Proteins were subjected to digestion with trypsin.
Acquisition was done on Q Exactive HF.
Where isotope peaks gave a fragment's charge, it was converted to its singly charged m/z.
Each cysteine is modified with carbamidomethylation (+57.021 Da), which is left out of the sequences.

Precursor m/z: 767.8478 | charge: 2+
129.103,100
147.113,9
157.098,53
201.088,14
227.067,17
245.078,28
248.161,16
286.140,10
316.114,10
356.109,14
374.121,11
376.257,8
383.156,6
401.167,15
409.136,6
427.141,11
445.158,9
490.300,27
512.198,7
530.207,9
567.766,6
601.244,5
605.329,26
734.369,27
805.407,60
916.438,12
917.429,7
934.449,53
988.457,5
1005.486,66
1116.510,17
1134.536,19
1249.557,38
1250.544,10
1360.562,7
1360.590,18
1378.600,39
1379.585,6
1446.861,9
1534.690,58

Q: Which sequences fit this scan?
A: GVEDEAEAEDNKTK
Confidence: 99%

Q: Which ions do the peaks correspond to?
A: 129.103 a(2), 147.113 y(1), 157.098 b(2), 201.088 internal EA, 227.067 internal ED-18, 245.078 internal ED, 248.161 y(2), 286.140 b(3), 316.114 internal DEA, 356.109 internal EDE-18, 374.121 internal EDE, 376.257 y(3), 383.156 b(4)-18, 401.167 b(4), 445.158 internal EDEA, 490.300 y(4), 512.198 b(5)-18, 530.207 b(5), 567.766 y(10)(2+), 601.244 b(6), 605.329 y(5), 734.369 y(6), 805.407 y(7), 916.438 y(8)-18, 917.429 y(8)-17, 934.449 y(8), 988.457 y(9)-17, 1005.486 y(9), 1116.510 y(10)-18, 1134.536 y(10), 1249.557 y(11), 1360.590 y(12)-18, 1378.600 y(12), 1534.690 precursor

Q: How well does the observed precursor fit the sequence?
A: The deviation from the calculated m/z of 767.8470 is +1.0 ppm.